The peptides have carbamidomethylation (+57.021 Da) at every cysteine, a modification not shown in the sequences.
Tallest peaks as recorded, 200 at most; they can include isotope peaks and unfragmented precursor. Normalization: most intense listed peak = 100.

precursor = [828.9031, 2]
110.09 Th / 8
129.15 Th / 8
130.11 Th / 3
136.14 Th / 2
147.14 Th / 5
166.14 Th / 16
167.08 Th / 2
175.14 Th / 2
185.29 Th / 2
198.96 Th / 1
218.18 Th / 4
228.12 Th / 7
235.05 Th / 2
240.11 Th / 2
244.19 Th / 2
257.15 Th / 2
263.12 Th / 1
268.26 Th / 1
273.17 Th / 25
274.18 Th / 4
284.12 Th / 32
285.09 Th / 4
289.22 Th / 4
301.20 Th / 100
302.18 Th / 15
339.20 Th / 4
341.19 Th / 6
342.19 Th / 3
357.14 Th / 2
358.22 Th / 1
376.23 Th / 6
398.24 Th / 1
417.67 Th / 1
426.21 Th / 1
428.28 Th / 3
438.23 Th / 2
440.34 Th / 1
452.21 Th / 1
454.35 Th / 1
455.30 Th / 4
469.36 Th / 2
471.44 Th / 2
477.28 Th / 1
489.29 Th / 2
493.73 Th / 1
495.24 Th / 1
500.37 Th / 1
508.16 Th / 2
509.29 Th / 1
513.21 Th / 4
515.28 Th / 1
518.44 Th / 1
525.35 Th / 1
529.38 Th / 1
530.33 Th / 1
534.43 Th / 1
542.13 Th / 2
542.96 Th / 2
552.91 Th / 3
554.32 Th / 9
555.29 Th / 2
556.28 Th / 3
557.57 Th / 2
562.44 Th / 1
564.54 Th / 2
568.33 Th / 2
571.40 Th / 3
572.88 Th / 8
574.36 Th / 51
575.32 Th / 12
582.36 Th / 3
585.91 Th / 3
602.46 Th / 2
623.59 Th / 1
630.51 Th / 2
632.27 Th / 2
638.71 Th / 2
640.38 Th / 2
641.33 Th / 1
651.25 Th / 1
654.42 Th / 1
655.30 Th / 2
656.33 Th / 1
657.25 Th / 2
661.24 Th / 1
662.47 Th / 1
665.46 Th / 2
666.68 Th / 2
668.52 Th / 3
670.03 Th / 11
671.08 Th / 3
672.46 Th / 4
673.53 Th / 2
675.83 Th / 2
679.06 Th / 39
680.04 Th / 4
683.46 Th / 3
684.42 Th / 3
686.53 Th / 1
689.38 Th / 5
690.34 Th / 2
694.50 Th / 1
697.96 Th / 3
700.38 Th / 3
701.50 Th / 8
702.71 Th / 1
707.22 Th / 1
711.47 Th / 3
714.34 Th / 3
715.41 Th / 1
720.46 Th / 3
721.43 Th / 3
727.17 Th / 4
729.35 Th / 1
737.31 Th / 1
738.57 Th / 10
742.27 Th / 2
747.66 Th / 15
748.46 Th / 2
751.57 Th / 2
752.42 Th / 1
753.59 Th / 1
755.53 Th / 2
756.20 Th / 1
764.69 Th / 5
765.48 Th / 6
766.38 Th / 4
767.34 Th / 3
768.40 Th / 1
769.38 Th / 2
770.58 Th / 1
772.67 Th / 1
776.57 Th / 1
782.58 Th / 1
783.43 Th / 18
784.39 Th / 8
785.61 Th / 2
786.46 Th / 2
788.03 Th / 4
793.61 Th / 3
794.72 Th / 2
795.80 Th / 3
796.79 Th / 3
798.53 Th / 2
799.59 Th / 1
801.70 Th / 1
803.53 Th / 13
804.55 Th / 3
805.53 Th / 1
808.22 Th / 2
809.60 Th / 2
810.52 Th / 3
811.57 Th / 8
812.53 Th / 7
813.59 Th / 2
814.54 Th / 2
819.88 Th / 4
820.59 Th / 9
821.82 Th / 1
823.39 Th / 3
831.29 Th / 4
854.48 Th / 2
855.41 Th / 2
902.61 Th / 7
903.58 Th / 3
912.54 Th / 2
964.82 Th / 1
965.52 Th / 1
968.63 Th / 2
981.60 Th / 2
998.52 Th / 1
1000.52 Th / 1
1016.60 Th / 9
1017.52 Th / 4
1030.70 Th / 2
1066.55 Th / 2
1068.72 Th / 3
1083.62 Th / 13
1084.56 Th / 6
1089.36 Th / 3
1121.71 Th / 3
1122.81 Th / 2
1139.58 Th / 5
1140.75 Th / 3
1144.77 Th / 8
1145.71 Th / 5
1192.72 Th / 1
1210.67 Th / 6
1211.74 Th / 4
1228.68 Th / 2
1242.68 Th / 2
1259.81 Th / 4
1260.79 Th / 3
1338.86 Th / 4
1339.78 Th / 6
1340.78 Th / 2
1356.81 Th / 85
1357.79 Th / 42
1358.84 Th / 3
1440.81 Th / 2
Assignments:
  147.14 y1
  218.18 y2
  289.22 y3
  574.36 y6
  689.38 y7
  803.53 y8
  902.61 y9
  1016.60 y10
  1144.77 y11
  1259.81 y12
  1356.81 y13
  679.06 y13^2+
  747.66 y14^2+
  301.20 b2
  755.53 b6
  854.48 b7
  1083.62 b9
  672.46 y7-NH3
  786.46 y8-NH3
  1338.86 y13-H2O
  1339.78 y13-NH3
  670.03 y13-H2O^2+
  1066.55 b9-NH3
  273.17 a2
  738.57 b6-NH3 or y14-H2O^2+
  110.09 imm. H
  575.32 y6 13C
  673.53 y7-NH3 13C
  690.34 y7 13C
  804.55 y8 13C
  903.58 y9 13C
  1017.52 y10 13C
  1084.56 b9 13C
  1145.71 y11 13C
  1260.79 y12 13C
  1340.78 y13-NH3 13C
  1357.79 y13 13C
What it could be:
1. YHPDKNVNDPTSAAK: 99%
Elemental formula: C71H109N21O25
Monoisotopic mass: 1655.7903 Da
Bond coverage: 12 of 14
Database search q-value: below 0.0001
Protein: DnaJ family Sec63 protein (TGME49_260630, S8F1F1)
Order not fixed by the main ion series: P10-S12

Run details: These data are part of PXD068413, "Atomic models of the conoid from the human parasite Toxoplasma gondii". The sample was prepared from Toxoplasma gondii. Isolated conoid preparation run on 12% Bis-Tris SDS-PAGE, lanes cut into three sections and pooled, in-gel trypsin digestion; 2 h gradient on C18 CSH nanocolumn, Orbitrap Eclipse OT-IT-HCD. The enzyme used for digestion was trypsin. Run on Orbitrap Eclipse. Low-resolution MS/MS; allow 0.5 m/z on fragment masses.